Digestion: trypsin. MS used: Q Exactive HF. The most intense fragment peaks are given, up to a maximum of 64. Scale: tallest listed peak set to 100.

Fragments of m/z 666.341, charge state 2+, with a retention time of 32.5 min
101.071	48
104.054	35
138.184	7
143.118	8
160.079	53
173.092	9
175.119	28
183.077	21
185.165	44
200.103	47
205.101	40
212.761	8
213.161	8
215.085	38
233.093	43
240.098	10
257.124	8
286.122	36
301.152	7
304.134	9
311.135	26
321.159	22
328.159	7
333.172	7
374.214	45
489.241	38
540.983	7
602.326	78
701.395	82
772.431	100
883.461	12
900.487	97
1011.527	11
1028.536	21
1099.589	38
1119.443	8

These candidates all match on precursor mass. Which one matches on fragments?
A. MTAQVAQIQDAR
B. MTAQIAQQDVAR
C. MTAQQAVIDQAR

Candidate C. The matched b and y ions number 8 for A, 6 for B and 11 for C.

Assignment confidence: 0.99
Marked peaks: [(175.12, "y1"), (374.21, "y3"), (489.24, "y4"), (602.33, "y5"), (701.40, "y6"), (772.43, "y7"), (900.49, "y8"), (1028.54, "y9"), (1099.59, "y10"), (233.09, "b2"), (304.13, "b3"), (883.46, "y8-NH3"), (1011.53, "y9-NH3"), (215.09, "b2-H2O"), (286.12, "b3-H2O"), (205.10, "a2"), (173.09, "int(TA)"), (185.17, "int(VI-CO)"), (200.10, "int(AQ)"), (213.16, "int(VI)"), (257.12, "int(QQ)"), (301.15, "int(TAQ)"), (328.16, "int(AQQ)"), (101.07, "imm. Q"), (104.05, "imm. M")]